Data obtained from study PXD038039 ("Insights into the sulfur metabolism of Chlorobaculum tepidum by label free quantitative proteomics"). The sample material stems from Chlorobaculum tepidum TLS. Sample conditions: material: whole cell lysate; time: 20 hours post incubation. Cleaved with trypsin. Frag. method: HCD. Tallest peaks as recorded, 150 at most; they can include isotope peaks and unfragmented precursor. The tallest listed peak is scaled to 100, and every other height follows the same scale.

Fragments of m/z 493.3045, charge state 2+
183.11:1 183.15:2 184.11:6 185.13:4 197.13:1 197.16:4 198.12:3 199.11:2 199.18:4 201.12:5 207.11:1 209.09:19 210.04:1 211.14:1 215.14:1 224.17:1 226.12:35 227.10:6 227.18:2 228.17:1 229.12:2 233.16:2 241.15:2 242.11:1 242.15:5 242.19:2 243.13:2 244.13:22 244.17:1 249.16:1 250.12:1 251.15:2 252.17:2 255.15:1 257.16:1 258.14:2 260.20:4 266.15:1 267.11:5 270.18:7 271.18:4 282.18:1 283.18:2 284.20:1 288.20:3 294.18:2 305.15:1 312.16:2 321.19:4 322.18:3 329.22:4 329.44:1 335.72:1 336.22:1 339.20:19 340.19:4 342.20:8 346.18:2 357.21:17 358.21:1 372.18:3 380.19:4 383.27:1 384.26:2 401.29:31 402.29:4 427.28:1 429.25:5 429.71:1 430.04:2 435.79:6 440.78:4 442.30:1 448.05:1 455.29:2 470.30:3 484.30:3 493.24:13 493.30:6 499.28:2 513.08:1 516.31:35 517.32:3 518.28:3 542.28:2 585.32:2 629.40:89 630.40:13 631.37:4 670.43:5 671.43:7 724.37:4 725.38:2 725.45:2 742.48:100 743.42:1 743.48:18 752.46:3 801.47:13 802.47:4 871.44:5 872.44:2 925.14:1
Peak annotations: 199.18 is int. LI-CO, 201.12 is int. ID-CO, 226.12 is b2-H2O, 227.10 is b2-NH3, 227.18 is int. LI, 229.12 is int. ID, 242.19 is int. KL, 244.13 is b2, 271.18 is y2-NH3, 288.20 is y2, 329.22 is a3, 339.20 is b3-H2O, 340.19 is b3-NH3, 342.20 is int. LID, 357.21 is b3, 358.21 is b3 isotope, 384.26 is y3-NH3, 401.29 is y3, 402.29 is y3 isotope, 427.28 is y7-NH3(2+), 435.79 is y7(2+), 442.30 is a4, 455.29 is int. LIDL, 470.30 is b4, 484.30 is precursor-H2O(2+), 493.30 is precursor(2+), 499.28 is y4-NH3, 516.31 is y4, 517.32 is y4 isotope, 585.32 is b5, 629.40 is y5, 630.40 is y5 isotope, 725.45 is y6-NH3, 742.48 is y6, 743.48 is y6 isotope
Peptide: DKLIDLLR
Probability correct: 0.99
Chemical formula: C44H80N12O13 | Theoretical neutral mass: 984.5968 Da | Error: -2.4 ppm | Matched intensity: 69% | Bond coverage: 6 of 7 | Source protein: Chaperone protein HtpG (htpG, Q8KE61) | Position in protein: 393-400 | Neutral mass: 984.594 Da | Order not fixed by the main ion series: L7-R8